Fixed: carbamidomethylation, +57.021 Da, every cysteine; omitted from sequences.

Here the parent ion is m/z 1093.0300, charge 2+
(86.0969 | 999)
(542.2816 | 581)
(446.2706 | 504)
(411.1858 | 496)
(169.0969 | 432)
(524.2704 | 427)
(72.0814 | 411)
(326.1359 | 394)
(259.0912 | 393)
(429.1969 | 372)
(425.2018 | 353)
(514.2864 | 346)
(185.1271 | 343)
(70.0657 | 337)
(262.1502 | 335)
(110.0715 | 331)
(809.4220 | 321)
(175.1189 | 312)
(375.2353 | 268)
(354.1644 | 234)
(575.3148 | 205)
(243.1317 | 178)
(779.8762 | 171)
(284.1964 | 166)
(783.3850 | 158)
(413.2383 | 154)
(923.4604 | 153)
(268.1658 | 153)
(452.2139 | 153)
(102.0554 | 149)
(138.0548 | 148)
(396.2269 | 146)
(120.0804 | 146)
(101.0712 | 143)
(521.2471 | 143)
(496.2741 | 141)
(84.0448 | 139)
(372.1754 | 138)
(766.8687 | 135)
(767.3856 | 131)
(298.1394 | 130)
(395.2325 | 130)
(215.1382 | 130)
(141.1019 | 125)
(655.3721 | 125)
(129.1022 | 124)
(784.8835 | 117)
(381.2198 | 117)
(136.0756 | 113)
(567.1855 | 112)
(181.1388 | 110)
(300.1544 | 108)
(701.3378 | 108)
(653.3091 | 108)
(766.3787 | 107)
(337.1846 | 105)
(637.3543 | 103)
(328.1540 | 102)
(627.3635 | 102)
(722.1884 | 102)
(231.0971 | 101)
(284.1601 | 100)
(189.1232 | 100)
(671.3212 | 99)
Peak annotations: 175.12 is y1; 262.15 is y2; 375.24 is y3; 446.27 is y4; 575.31 is y5; 809.42 is y7; 923.46 is y8; 259.09 is b2; 372.18 is b3; 429.20 is b4; 542.28 is b5; 655.37 is b6; 354.16 is b3-H2O; 411.19 is b4-H2O; 524.27 is b5-H2O; 637.35 is b6-H2O; 102.06 is a1; 231.10 is a2; 514.29 is a5; 185.13 is internal-AL; 215.14 is internal-EL-CO; 243.13 is internal-EL; 284.20 is internal-LGL; 300.15 is internal-ELG; 413.24 is internal-ELGL; 70.07 is imm(P); 84.04 is imm(E-H2O); 86.10 is imm(L/I); 101.07 is imm(Q); 110.07 is imm(H); 136.08 is imm(Y)
Interpretation: EELGLIEQAYDNPHEALSR selected as M+1 - fairly high; alternatively EELGLIEQ(deam)AYDNPHEALSR - very low
Either deamidation, or the instrument picked a heavier isotope.
Elemental formula: C94H146N26O34
Share of listed intensity explained: 63%
Species: Homo sapiens
Neutral mass: 2184.045 Da (M+1 peak)

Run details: Sample source (organism): Homo sapiens. Conditions of this sample: strain: U2OS; material: cells; method: SILAC labelling, Q Exactive. The peptides result from digestion with trypsin. Ion dissociation was performed by HCD.